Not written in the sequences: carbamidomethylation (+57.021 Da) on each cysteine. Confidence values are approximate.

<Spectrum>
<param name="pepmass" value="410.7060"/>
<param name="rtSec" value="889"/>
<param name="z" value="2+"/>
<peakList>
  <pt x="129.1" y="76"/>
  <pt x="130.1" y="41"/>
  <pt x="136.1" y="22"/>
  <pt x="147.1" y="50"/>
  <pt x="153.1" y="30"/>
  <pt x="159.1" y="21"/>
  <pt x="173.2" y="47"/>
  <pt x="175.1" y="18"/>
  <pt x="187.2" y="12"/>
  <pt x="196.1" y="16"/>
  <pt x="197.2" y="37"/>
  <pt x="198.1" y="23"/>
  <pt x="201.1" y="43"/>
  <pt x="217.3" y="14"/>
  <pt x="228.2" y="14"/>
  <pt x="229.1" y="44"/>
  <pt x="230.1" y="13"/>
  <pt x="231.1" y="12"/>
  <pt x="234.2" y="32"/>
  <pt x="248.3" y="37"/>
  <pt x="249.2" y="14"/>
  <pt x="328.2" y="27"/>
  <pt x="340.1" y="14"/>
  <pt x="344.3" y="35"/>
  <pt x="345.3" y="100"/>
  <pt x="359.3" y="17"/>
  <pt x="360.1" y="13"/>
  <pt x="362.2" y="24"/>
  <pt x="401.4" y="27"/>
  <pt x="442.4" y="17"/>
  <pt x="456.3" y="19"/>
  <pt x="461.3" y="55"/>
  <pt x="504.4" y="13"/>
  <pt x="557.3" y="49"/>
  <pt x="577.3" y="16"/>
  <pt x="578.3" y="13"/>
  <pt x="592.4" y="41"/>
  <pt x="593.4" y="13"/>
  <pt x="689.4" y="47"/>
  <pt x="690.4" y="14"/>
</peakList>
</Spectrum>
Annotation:
* 129.1 = y1-H2O
* 147.1 = y1
* 201.1 = a2
* 229.1 = b2
* 234.2 = y2
* 345.3 = y6^2
* 360.1 = b3
* 362.2 = y3
* 461.3 = y4
* 592.4 = y5
* 593.4 = y5 iso1
* 689.4 = y6
* 690.4 = y6 iso1
Possible identities: {"MPMVQSK": "99%"}
PTMs: none | Molecular formula: C34H61N9O10S2 | Monoisotopic mass: 819.3983 Da | Explained intensity: 47% | Protein: Chaperone protein DnaK (dnaK, O32464)

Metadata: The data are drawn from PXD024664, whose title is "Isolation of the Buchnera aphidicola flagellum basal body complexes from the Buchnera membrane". This sample is of Buchnera aphidicola str. APS (Acyrthosiphon pisum) origin. Recorded for this sample: strain: APS (symbiont of Acyrthosiphon pisum); material: Buchnera cells isolated from pea aphids; host: Acyrthosiphon pisum line LSR1, 4th instar. Digestion was done with trypsin. Which instrument? Orbitrap Fusion. The fragment scans are low resolution (about ±0.5 m/z).